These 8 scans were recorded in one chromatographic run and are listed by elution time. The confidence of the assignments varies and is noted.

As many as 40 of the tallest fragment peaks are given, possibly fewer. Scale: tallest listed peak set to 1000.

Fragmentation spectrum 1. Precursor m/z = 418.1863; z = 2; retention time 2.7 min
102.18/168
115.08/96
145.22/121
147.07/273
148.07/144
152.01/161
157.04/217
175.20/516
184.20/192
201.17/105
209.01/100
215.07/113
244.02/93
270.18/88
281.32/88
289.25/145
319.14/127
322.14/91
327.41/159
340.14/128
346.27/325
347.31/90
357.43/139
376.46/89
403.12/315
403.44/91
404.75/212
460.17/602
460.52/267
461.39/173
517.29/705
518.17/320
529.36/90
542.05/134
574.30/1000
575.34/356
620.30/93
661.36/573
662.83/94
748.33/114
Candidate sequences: {"GGSGSGGGGSR": "60%"}
Annotation: 115.08 is b2 | 175.20 is y1 | 184.20 is b3-18 | 289.25 is y7^2 | 319.14 is y3 | 346.27 is b5 | 376.46 is y4 | 403.12 is b6 | 460.17 is b7 | 517.29 is b8 | 518.17 is b8 iso1 | 574.30 is b9 | 575.34 is b9 iso1 | 661.36 is b10

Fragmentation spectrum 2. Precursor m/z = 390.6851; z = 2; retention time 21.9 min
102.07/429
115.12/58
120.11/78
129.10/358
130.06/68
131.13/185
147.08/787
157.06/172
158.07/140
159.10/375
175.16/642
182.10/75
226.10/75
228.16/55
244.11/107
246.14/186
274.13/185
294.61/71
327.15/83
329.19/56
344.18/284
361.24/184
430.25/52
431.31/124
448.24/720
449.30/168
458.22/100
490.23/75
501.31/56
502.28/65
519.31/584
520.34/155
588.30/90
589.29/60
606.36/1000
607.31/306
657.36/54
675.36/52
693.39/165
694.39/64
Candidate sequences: {"SSSASWR": "98%"}
Error: -0.7 ppm
Annotation: 147.08 is a2 | 157.06 is b2-18 | 159.10 is immonium W | 175.16 is y1 or b2 | 244.11 is b3-18 | 344.18 is y2-17 | 361.24 is y2 | 430.25 is y3-18 | 431.31 is y3-17 | 448.24 is y3 | 449.30 is y3 iso1 | 501.31 is y4-18 | 502.28 is y4-17 | 519.31 is y4 | 520.34 is y4 iso1 | 588.30 is b6-18 or y5-18 | 606.36 is y5 | 607.31 is y5 iso1 | 675.36 is y6-18 | 693.39 is y6 | 694.39 is y6 iso1

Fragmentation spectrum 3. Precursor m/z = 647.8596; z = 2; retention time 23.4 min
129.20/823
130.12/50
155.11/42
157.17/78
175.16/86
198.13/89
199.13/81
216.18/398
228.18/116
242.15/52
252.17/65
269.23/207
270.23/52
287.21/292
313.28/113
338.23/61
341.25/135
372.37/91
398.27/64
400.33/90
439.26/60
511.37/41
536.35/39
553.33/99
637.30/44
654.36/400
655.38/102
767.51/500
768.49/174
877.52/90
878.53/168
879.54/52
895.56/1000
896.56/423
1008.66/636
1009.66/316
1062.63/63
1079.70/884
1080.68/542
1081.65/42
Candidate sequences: {"SKAIQLTNTYR": "99%"}
Error: +0.4 ppm
Source protein: Small ribosomal subunit protein uS2c (rps2, A0A218N8X3)
Annotation: 157.17 is y1-18 | 175.16 is y1 | 198.13 is b2-18 | 216.18 is b2 | 269.23 is b3-18 | 287.21 is b3 | 338.23 is y2 | 372.37 is a4 | 400.33 is b4 | 439.26 is y3 | 511.37 is b5-17 | 536.35 is y4-17 | 553.33 is y4 | 637.30 is y5-17 | 654.36 is y5 | 655.38 is y5 iso1 | 767.51 is y6 | 768.49 is y6 iso1 | 877.52 is y7-18 | 878.53 is y7-17 | 879.54 is y7-17 iso1 | 895.56 is y7 | 896.56 is y7 iso1 | 1008.66 is y8 | 1009.66 is y8 iso1 | 1062.63 is y9-17 | 1079.70 is y9 | 1080.68 is y9 iso1

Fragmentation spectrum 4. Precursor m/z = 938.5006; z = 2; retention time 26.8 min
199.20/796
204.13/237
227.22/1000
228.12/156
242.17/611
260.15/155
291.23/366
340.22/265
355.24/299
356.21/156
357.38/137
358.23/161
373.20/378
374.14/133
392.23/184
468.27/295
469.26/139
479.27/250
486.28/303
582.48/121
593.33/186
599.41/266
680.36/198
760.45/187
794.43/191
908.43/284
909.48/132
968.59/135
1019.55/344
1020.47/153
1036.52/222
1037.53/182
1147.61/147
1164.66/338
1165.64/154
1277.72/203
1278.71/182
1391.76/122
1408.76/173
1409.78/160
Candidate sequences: {"LLIQMLKQNNSNSTSGK": "99%"}
Error: -0.9 ppm
Annotation: 199.20 is a2 | 204.13 is y2 | 227.22 is b2 | 291.23 is y3 | 340.22 is b3 | 392.23 is y4 | 468.27 is b4 | 479.27 is y5 | 593.33 is y6 | 599.41 is b5 | 680.36 is y7 | 794.43 is y8 | 908.43 is y9 | 909.48 is y9 iso1 | 968.59 is b8 | 1036.52 is y10 | 1037.53 is y10 iso1 | 1147.61 is y11-17 | 1164.66 is y11 | 1165.64 is y11 iso1 | 1277.72 is y12 | 1278.71 is y12 iso1 | 1391.76 is y13-17 | 1408.76 is y13 | 1409.78 is y13 iso1

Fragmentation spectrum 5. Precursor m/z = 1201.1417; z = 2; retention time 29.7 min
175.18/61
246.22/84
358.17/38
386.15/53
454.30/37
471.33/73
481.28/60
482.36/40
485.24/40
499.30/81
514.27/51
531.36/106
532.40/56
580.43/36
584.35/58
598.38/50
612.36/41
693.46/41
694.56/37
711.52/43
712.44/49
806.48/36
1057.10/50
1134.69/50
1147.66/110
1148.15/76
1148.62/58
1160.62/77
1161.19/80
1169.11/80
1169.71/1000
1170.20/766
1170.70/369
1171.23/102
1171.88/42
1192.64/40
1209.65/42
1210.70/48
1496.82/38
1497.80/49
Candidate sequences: {"ILGGTGIVIVSTPEGLM(ox)TDREAR": "90%"}
Error: +0.2 ppm
Source protein: Small ribosomal subunit protein uS8c (rps8, P59775)
Annotation: 175.18 is y1 | 246.22 is y2 | 358.17 is y3-17 | 471.33 is a6 | 481.28 is b6-18 | 499.30 is b6 | 514.27 is y4-17 | 531.36 is y4 | 584.35 is a7 | 612.36 is b7 | 693.46 is b8-18 | 711.52 is b8 | 806.48 is b9-18

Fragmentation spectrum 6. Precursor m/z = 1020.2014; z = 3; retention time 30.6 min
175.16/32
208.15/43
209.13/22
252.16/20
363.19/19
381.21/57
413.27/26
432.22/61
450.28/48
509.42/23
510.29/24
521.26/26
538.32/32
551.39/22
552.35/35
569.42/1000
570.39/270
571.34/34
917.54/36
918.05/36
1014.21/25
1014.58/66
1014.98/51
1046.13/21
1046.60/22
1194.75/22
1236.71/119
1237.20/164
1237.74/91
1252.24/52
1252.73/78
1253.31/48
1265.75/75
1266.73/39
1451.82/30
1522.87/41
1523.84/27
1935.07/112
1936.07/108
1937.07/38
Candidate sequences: {"QPATSAPTTLAADAAAAAGGSQLVRPDPPSLR": "60%"}
Annotation: 175.16 is y1 | 208.15 is b2-18 | 381.21 is b4-17 | 538.32 is b6-18 | 551.39 is y5-18 | 552.35 is y5-17 | 569.42 is y5 | 570.39 is y5 iso1 | 917.54 is y19^2 | 1014.21 is parent-18^3 | 1046.13 is y22^2 | 1194.75 is y25-18^2 | 1236.71 is b27-18^2 | 1252.24 is y26^2

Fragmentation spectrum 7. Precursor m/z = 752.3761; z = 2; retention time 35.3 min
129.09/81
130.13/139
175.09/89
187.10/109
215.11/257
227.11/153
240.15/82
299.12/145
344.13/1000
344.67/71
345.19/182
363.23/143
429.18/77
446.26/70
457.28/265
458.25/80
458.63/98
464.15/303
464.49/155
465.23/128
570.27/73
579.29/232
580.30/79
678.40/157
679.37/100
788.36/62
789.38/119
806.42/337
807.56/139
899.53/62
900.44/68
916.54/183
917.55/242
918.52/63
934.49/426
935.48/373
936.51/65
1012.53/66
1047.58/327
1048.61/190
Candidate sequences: no confident match

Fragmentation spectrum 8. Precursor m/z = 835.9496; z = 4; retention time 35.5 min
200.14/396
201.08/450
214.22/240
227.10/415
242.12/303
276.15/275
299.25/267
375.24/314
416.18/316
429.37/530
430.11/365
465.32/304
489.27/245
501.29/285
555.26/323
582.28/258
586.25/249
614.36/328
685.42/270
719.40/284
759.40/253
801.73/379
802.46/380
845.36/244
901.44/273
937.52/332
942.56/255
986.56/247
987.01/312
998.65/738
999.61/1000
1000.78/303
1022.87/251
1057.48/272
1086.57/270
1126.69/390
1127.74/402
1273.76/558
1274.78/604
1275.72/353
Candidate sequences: {"QLLEDC(cam)VAQIQAVAEATGAVFKGPVMLPTKR": "90%"}
Error: +0.3 ppm
Source protein: Small ribosomal subunit protein uS10 domain-containing protein (CHLRE_03g195650v5, A8IWQ1)
Annotation: 214.22 is a2 | 242.12 is b2 | 501.29 is y4 | 582.28 is b5-17 | 614.36 is y5 | 685.42 is b12^2 | 759.40 is b6 | 801.73 is y15^2 | 901.44 is y17^2 or a8 | 987.01 is y19^2 | 998.65 is y9 | 1057.48 is b9 | 1086.57 is y21^2 | 1126.69 is y10 | 1273.76 is y11

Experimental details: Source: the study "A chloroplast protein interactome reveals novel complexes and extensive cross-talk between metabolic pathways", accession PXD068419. This one is from Chlamydomonas reinhardtii. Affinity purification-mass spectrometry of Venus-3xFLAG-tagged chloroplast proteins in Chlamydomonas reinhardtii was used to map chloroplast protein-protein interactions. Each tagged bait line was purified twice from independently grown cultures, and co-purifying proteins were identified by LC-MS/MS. Conditions of this sample: material: cells; genotype: expressing Venus-3xFLAG-tagged chloroplast protein; treatment: anti-FLAG affinity purification; medium: TP medium, air bubbling, 150 umol photons m-2 s-1 light; extract: FLAG pull-down eluate, in-gel tryptic digest. Protein cleavage by trypsin. Note that the instrument was Orbitrap Fusion Lumos. Expect fragment mass errors of up to 0.5 m/z.